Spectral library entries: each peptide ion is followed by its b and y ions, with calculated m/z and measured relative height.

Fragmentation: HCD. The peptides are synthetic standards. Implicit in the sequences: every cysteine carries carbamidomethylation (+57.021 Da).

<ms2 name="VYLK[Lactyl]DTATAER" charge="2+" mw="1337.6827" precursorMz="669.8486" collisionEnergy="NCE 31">
<peak_mz>175.1190 263.1390 304.1616 375.1987 376.2231 382.1827 476.2463 482.2407 538.7828 547.2834 576.3392 620.3144 648.3311 763.3581 792.4138 963.4742 1076.5582</peak_mz>
<h>27.61 70.36 7.26 6.84 13.29 2.61 19.26 8.55 22.57 17.80 1.75 2.10 53.27 100.00 1.72 53.81 22.99</h>
<assignment>"y1+" "b2+" "y2+" "y3+" "b3+" "y7++" "y4+" "y8++" "y9++" "y5+" "b4+" "y10++" "y6+" "y7+" "b6+" "y8+" "y9+"</assignment>
</ms2>

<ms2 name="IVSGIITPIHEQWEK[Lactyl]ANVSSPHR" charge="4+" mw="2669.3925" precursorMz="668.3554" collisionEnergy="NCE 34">
<peak_mz>175.1190 205.1190 213.1598 248.6350 300.1918 312.1779 357.2133 409.2306 470.2973 496.2627 534.2833 547.2656 583.2947 682.3631 796.4060 867.4431 888.9243 945.4663 993.9927 1044.5165 1067.5592 1101.0586 1196.6018 1382.6812 1510.7397 1639.7823 1776.8412</peak_mz>
<h>33.94 4.68 56.54 1.32 6.18 3.91 12.05 25.95 5.81 24.90 3.16 2.75 100.00 32.50 63.53 46.75 21.85 2.97 32.06 25.49 25.27 11.26 15.15 11.82 12.49 8.58 4.79</h>
<assignment>"y1+" "y3++" "b2+" "y4++" "b3+" "y2+" "b4+" "y3+" "b5+" "y4+" "y9++" "y13+++" "y5+" "y6+" "y7+" "y8+" "y14++" "y15++" "y16++" "y17++" "y9+" "y18++" "y10+" "y11+" "y12+" "y13+" "y14+"</assignment>
</ms2>

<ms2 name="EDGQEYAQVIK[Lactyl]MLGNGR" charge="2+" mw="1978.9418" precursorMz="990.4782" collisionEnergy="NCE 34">
<peak_mz>175.1190 232.1404 403.2048 430.1569 516.2889 647.3293 847.4454 960.5295 1059.5979 1187.6565 1258.6936 1421.7570</peak_mz>
<h>100.00 8.54 18.87 7.10 11.06 14.83 23.29 16.85 13.02 21.20 27.34 7.26</h>
<assignment>"y1+" "y2+" "y4+" "b4+" "y5+" "y6+" "y7+" "y8+" "y9+" "y10+" "y11+" "y12+"</assignment>
</ms2>

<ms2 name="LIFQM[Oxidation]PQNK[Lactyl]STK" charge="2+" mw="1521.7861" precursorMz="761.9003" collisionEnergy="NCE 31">
<peak_mz>147.1128 227.1754 248.1605 335.1925 374.2438 437.7351 502.3024 511.2528 535.3086 575.2820 648.8163 649.3378 649.3515 705.3583 746.3906 777.4101 874.4492 874.4629 988.4921 1021.4983 1149.5569 1188.6082 1275.6401 1296.6252 1409.7094</peak_mz>
<h>15.91 40.19 11.55 8.69 9.27 2.18 9.57 5.69 11.46 2.19 3.50 25.10 25.10 2.47 1.44 2.00 100.00 100.00 0.22 25.81 5.68 1.90 0.74 10.60 0.88</h>
<assignment>"y1+" "b2+" "y2+" "y3+" "b3+" "y7++" "b4+" "y8++" "y4+" "y9++" "y10++" "b5+" "y5+" "y11++" "b6+" "y6+" "b7+" "y7+" "b8+" "y8+" "y9+" "b9+" "b10+" "y10+" "y11+"</assignment>
</ms2>

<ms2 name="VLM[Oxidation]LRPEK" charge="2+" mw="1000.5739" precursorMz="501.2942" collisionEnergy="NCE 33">
<peak_mz>147.1128 213.1598 360.1952 363.7202 373.2082 395.2180 451.7600 529.3093 629.3803 642.3933 726.4331 789.4287 855.4757 902.5128</peak_mz>
<h>34.28 37.96 5.62 4.25 20.45 19.01 61.96 13.15 6.47 42.72 26.76 100.00 10.43 26.83</h>
<assignment>"y1+" "b2+" "b3+" "b6++" "y3+" "y6++" "y7++" "y4+" "b5+" "y5+" "b6+" "y6+" "b7+" "y7+"</assignment>
</ms2>

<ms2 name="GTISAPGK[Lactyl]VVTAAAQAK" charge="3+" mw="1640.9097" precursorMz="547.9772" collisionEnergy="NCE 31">
<peak_mz>147.1128 159.0764 218.1499 272.1605 280.1635 330.6874 346.2085 380.2216 392.7136 430.2296 488.2827 491.7820 527.2824 529.8138 558.3246 559.3198 606.8510 642.3695 660.3675 742.4276 759.4359 784.4199 858.5043 883.4883 1115.6418 1212.6947</peak_mz>
<h>80.08 77.73 29.69 29.15 11.57 11.40 23.65 11.14 9.74 24.51 58.79 4.21 17.47 1.61 2.21 54.10 84.57 11.94 100.00 4.01 67.14 23.11 28.64 7.05 4.77 0.83</h>
<assignment>"y1+" "b2+" "y2+" "b3+" "y6++" "y7++" "y3+" "y8++" "b8++" "b5+" "y5+" "b10++" "b6+" "y10++" "y11++" "y6+" "y12++" "y13++" "y7+" "y15++" "y8+" "b8+" "y9+" "b9+" "y11+" "y12+"</assignment>
</ms2>

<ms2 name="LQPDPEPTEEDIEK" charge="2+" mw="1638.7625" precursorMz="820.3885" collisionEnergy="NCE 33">
<peak_mz>147.1128 242.1499 276.1554 389.2395 454.2296 480.7296 504.2664 593.7773 633.3090 651.2908 699.8172 762.3516 777.3777 863.3993 960.4520 1089.4946 1186.5474 1301.5743 1398.6271</peak_mz>
<h>44.17 32.45 3.85 4.07 2.41 20.54 5.10 29.03 5.41 2.38 12.41 6.41 2.62 7.92 100.00 8.83 88.92 8.70 48.63</h>
<assignment>"y1+" "b2+" "y2+" "y3+" "b4+" "y8++" "y4+" "y10++" "y5+" "y11++" "y12++" "y6+" "b7+" "y7+" "y8+" "y9+" "y10+" "y11+" "y12+"</assignment>
</ms2>

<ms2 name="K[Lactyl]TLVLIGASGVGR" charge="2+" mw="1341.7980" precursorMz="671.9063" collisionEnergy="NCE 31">
<peak_mz>175.1190 232.1404 302.1711 331.2088 415.2481 415.2551 475.2623 514.3235 546.2994 556.3397 603.3209 716.4050 740.4916 829.4890 928.5574 1012.6037 1041.6415 1142.6892</peak_mz>
<h>100.00 4.35 18.38 0.58 26.78 26.78 8.36 7.09 10.39 1.20 40.87 39.18 2.05 50.15 26.44 2.44 20.37 7.07</h>
<assignment>"y1+" "y2+" "b2+" "y3+" "y9++" "b3+" "y5+" "b4+" "y6+" "b11++" "y7+" "y8+" "b6+" "y9+" "y10+" "b10+" "y11+" "y12+"</assignment>
</ms2>

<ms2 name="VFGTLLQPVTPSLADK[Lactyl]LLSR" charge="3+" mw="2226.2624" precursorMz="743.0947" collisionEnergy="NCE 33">
<peak_mz>175.1190 247.1441 262.1510 488.3191 586.3377 688.4352 759.4399 803.4622 874.4993 987.5833 1074.6154 1171.6681 1272.7158</peak_mz>
<h>37.21 16.55 22.05 14.44 29.08 27.64 19.26 28.83 49.68 23.78 16.50 100.00 38.04</h>
<assignment>"y1+" "b2+" "y2+" "y4+" "y10++" "y5+" "b7+" "y6+" "y7+" "y8+" "y9+" "y10+" "y11+"</assignment>
</ms2>

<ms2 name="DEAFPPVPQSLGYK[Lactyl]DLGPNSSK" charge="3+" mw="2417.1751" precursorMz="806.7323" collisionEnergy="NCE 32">
<peak_mz>147.1128 161.0921 218.1135 234.1448 245.0768 316.1139 321.1768 409.2061 463.1823 509.2642 532.2725 589.2940 590.7958 619.3066 702.3781 756.3563 783.3939 801.3959 817.4050 831.9203 915.4514 943.9622 978.5073 1017.5211 1068.4996 1087.5601 1180.5845 1237.6060 1238.6052 1350.6899 1437.7220 1662.8334 1858.9545</peak_mz>
<h>19.08 0.47 5.59 2.16 100.00 92.92 9.16 4.74 8.25 5.59 17.81 24.45 1.29 1.62 15.38 9.85 2.55 5.64 31.18 20.65 1.81 3.80 80.13 18.37 2.14 4.10 1.95 12.26 9.27 1.24 0.69 4.84 0.58</h>
<assignment>"y1+" "y3++" "y4++" "y2+" "b2+" "b3+" "y3+" "y8++" "b4+" "y9++" "y5+" "y6+" "y10++" "y11++" "y7+" "b7+" "y14++" "b14++" "y8+" "y15++" "b16++" "b17++" "y18++" "y9+" "b10+" "y20++" "y10+" "y11+" "b12+" "y12+" "y13+" "y15+" "y17+"</assignment>
</ms2>